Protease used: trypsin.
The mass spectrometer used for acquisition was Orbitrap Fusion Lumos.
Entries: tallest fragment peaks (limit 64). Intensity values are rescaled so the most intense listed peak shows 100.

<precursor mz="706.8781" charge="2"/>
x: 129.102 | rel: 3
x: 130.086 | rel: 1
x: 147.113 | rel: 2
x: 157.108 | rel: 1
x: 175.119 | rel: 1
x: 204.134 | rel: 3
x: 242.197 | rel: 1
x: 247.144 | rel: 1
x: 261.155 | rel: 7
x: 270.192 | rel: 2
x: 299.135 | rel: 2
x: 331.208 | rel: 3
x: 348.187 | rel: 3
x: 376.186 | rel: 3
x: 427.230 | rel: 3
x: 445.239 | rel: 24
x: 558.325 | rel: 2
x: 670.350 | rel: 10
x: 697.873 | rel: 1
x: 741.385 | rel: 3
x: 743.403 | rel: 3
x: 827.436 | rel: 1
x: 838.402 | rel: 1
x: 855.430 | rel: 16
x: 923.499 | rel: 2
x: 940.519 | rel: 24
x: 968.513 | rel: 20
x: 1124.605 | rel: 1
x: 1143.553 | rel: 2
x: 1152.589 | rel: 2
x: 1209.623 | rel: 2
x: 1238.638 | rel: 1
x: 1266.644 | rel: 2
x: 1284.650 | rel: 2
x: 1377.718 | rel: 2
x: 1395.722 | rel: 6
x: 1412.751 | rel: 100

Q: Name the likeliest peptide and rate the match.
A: RIPSTDANLPSGGK
Estimated confidence: 99%

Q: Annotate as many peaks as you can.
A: [(129.102, "y1-H2O"), (130.086, "y1-NH3"), (147.113, "y1"), (204.134, "y2"), (242.197, "a2"), (261.155, "y3"), (270.192, "b2"), (299.135, "PSGG internal"), (348.187, "y4"), (427.230, "y5-H2O"), (445.239, "y5"), (558.325, "y6"), (670.350, "b6"), (697.873, "precursor-H2O++"), (741.385, "b7"), (743.403, "y8"), (827.436, "a8"), (838.402, "b8-NH3"), (855.430, "b8"), (940.519, "a9"), (968.513, "b9"), (1124.605, "a11"), (1143.553, "y12"), (1152.589, "b11"), (1209.623, "b12"), (1238.638, "y13-H2O"), (1266.644, "b13"), (1412.751, "precursor")]

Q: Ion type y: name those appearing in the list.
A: y1, y2, y3, y4, y5, y6, y8 and y12.

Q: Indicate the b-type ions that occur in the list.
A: b2, b6, b7, b8, b9, b11, b12 and b13.

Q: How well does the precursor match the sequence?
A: By calculation the m/z is 706.8782, which means an error of -0.2 ppm.